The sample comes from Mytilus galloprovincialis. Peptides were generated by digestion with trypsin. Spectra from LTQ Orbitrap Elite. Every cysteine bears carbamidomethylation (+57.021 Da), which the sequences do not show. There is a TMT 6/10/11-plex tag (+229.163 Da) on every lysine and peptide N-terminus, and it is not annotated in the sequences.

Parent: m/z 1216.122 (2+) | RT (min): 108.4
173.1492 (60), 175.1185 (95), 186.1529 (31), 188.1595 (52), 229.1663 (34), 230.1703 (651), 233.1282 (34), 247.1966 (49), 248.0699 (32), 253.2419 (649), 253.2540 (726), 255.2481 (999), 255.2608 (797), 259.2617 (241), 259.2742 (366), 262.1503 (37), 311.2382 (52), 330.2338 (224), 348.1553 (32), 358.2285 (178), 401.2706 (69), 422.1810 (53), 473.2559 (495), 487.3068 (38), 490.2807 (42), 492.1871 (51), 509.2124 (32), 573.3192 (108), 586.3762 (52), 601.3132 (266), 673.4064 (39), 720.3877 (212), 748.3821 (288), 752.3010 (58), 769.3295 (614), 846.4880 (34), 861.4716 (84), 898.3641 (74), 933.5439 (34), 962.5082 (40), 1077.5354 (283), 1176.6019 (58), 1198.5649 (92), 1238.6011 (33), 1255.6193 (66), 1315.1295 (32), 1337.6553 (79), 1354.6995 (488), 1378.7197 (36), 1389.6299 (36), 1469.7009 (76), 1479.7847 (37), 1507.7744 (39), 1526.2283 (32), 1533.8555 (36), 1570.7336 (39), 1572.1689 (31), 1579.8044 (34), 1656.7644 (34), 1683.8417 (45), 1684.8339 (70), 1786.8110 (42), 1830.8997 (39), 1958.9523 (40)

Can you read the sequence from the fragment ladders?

With m/z 1216.122 and charge 2+, the precursor has a neutral mass of 2430.229 Da.

y fragments, read from the C-terminus, starting with one water and one proton (19.018):
y1 175.1185: +156.1007 = R
y2 262.1503: +87.0318 = S
y3 422.1810: +160.0307 = C(+57.02)
y4 509.2124: +87.0314 = S
y6 769.3295: +260.1171 = tentatively L/I + M(+15.99), or P + Y, order unknown
y7 898.3641: +129.0346 = E
y8 1255.6193: +357.2552 = K(+229.16)
y9 1354.6995: +99.0802 = V
y ion 1683.8417: +329.1422 = an unassigned stretch
y ion 1830.8997: +147.0580 = F
y ion 1958.9523: +128.0526 = Q
Subtracting the last y ion from MH+: 472.28 = tentatively R + S, after taking off the terminal +229.16, order unknown

With a proton (1.007) as the starting point, the b ladder from the N-terminus reads:
b1 358.2285: +357.2212 = Q with the terminal +229.16
b2 473.2559: +115.0274 = D
b3 601.3132: +128.0573 = Q
b4 748.3821: +147.0689 = F
b5 861.4716: +113.0895 = L/I
b6 962.5082: +101.0366 = T
b7 1077.5354: +115.0272 = D
b8 1176.6019: +99.0665 = V
b9 1533.8555: +357.2536 = K(+229.16)

Result: QDQFLTDVKE(260.1171 Da)SCSR, incomplete where a mass is shown. Each L may be isoleucine.

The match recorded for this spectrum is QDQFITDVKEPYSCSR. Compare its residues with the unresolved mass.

260.1171 = PY (calculated 260.116)
Its calculated mass is 2430.226 Da, and the precursor gives 2430.229.

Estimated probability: 0.99
Peaks accounted for:
mz,ion
175.1185,y1
230.1703,intact tag
248.0699,internal SC
262.1503,y2
330.2338,a1
348.1553,internal PYS
358.2285,b1
422.1810,y3
473.2559,b2
487.3068,internal KE
492.1871,y4-NH3
509.2124,y4
573.3192,a3
586.3762,internal VKE
601.3132,b3
673.4064,internal TDVK
720.3877,a4
748.3821,b4
752.3010,y6-NH3
769.3295,y6
861.4716,b5
898.3641,y7
962.5082,b6
1077.5354,b7
1176.6019,b8
1238.6011,y8-NH3
1255.6193,y8
1337.6553,y9-NH3
1354.6995,y9
1469.7009,y10
1533.8555,b9
1683.8417,y12
1684.8339,y12 13C
1830.8997,y13
1958.9523,y14